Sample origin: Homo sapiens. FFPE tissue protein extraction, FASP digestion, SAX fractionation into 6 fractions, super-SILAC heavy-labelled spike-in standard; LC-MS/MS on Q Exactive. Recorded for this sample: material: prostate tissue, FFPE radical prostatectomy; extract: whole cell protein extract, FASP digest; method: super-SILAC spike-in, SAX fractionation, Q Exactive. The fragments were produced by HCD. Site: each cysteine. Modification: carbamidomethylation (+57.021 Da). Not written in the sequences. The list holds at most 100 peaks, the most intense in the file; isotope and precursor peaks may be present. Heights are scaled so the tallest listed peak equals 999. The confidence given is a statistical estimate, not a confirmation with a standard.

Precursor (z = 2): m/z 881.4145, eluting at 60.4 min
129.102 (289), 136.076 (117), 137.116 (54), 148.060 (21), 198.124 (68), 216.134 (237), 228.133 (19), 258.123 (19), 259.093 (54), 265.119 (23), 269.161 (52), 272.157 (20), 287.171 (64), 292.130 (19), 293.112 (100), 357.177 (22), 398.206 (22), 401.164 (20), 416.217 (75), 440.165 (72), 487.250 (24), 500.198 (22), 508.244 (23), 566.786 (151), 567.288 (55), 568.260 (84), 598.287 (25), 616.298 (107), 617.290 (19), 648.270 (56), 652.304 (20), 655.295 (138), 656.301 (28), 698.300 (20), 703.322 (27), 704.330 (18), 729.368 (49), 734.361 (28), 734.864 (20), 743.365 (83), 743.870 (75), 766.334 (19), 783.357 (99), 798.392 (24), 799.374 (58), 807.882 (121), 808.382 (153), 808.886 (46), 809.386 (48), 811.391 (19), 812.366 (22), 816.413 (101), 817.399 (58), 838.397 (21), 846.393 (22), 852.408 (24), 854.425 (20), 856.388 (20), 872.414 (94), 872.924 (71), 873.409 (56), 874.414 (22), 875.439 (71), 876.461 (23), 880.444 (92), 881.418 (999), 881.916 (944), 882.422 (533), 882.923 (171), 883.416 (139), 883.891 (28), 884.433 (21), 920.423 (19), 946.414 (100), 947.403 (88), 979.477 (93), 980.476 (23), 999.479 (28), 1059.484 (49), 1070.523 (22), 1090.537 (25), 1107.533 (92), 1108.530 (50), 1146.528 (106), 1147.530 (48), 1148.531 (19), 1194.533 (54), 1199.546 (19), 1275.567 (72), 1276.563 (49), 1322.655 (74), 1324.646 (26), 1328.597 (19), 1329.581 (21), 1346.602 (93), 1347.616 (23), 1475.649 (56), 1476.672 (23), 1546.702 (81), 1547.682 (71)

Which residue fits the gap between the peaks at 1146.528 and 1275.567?
The observed gap, 129.039, agrees with the residue mass of glutamate (E), 129.043.

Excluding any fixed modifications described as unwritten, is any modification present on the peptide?
Negative.

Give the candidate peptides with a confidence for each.
1. SKAEAESLYQSKYEE (0.99)

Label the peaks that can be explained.
148.060 → y1
440.165 → y3
568.260 → y4
655.295 → y5
783.357 → y6
946.414 → y7
1059.484 → y8
1146.528 → y9
1275.567 → y10
1346.602 → y11
1475.649 → y12
1546.702 → y13
216.134 → b2
287.171 → b3
416.217 → b4
487.250 → b5
616.298 → b6
703.322 → b7
816.413 → b8
979.477 → b9
1107.533 → b10
1322.655 → b12
743.365 → b13 2+
807.882 → b14 2+
259.093 → y2-H2O
766.334 → y6-NH3
1328.597 → y11-H2O
1329.581 → y11-NH3
198.124 → b2-H2O
269.161 → b3-H2O
398.206 → b4-H2O
598.287 → b6-H2O
798.392 → b8-H2O
799.374 → b8-NH3
734.361 → b13-H2O 2+
872.414 → p-H2O 2+
881.418 → p 2+
265.119 → internal YE-CO
292.130 → internal YQ
293.112 → internal YE
401.164 → internal AEAE
508.244 → internal SKYE
136.076 → imm(Y)
656.301 → y5 isotope
704.330 → b7 isotope
734.864 → b13-H2O 2+ isotope
743.870 → b13 2+ isotope
808.382 → b14 2+ isotope
808.886 → b14 2+ 2nd isotope
809.386 → b14 2+ 3rd isotope
881.916 → p 2+ isotope
882.422 → p 2+ 2nd isotope
882.923 → p 2+ 3rd isotope
980.476 → b9 isotope
1108.530 → b10 isotope
1147.530 → y9 isotope
1148.531 → y9 2nd isotope
1276.563 → y10 isotope
1347.616 → y11 isotope